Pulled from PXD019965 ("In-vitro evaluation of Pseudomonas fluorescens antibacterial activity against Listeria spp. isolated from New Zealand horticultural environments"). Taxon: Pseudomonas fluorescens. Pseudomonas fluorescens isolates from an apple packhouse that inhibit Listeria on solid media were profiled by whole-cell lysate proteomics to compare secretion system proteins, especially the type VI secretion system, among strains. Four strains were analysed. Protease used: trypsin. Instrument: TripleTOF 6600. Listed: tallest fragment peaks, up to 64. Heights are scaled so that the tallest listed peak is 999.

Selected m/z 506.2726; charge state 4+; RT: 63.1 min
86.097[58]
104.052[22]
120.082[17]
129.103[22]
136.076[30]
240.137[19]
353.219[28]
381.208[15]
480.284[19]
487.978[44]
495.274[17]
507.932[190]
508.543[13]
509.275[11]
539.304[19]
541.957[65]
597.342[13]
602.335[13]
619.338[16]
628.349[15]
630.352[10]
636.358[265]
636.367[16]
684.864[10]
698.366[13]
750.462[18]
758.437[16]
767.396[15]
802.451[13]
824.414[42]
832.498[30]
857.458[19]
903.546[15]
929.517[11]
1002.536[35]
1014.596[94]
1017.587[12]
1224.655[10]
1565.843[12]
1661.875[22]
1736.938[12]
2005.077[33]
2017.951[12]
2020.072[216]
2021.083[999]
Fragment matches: {"539.30": "y4", "636.36": "y5 +P", "767.40": "y6 +M", "824.41": "y7 +G", "541.96": "y14 3+", "1736.94": "y15 +I", "628.35": "b12 2+", "619.34": "y5-NH3", "381.21": "b4-H2O", "480.28": "b5-H2O", "832.50": "b8-H2O", "903.55": "b9-H2O", "1017.59": "b10-H2O", "684.86": "b13-H2O 2+", "86.10": "L/I immonium", "104.05": "M immonium", "136.08": "Y immonium"}
Peptide call: EGVIVRPVANYGMPNHLR
Estimated confidence: strong
Also possible: none
Theoretical neutral mass: 2021.0629 Da
Precursor mass error: -0.8 ppm
Bonds covered: 6 of 17
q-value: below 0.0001
From protein: Histidinol-phosphate aminotransferase 2 (hisC2, Q3K8U2)
Position in protein: 330-347
Residues whose order the peaks leave open: E1-V3, V5-Y11, N15-R18